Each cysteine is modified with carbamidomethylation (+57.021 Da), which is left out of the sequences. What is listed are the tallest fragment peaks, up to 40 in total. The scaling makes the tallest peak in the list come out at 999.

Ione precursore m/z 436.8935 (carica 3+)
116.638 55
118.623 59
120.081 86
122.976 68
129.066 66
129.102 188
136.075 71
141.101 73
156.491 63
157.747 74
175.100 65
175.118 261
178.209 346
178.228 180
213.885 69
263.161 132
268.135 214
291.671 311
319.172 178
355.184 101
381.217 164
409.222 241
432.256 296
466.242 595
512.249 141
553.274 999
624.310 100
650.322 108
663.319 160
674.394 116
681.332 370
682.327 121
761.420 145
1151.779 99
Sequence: QTK(+114.04)GVGASGSFR (confidence 0.99)
Modifications: a diglycine remnant of ubiquitin on K3 | Molecular formula: C54H89N19O19 | Monoisotopic mass: 1307.6582 Da | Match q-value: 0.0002 | From protein: Histone H1.0 (H1-0, P07305) | Residues: 83-94 | Species: Homo sapiens | Precursor neutral mass: 1307.659 Da | Order taken from the database: Q1-V5, S10-F11
Fragment annotation:
116.638 55 [n/a]
118.623 59 [n/a]
120.081 86 [immonium F]
122.976 68 [n/a]
129.066 66 [int(GA)]
129.102 188 [n/a]
136.075 71 [n/a]
141.101 73 [n/a]
156.491 63 [n/a]
157.747 74 [n/a]
175.100 65 [n/a]
175.118 261 [y1]
178.209 346 [n/a]
178.228 180 [n/a]
213.885 69 [n/a]
263.161 132 [n/a]
268.135 214 [y5-18^2]
291.671 311 [n/a]
319.172 178 [n/a]
355.184 101 [n/a]
381.217 164 [n/a]
409.222 241 [y3]
432.256 296 [n/a]
466.242 595 [y4]
512.249 141 [b4-17]
553.274 999 [y5]
624.310 100 [y6]
650.322 108 [n/a]
663.319 160 [y7-18]
674.394 116 [n/a]
681.332 370 [y7]
682.327 121 [n/a]
761.420 145 [n/a]
1151.779 99 [n/a]

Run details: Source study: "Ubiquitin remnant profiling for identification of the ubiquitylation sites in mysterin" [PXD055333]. organism=Homo sapiens. Proteolysis was carried out with trypsin. The fragmentation method was HCD, and the measurements were made on Orbitrap Fusion Lumos.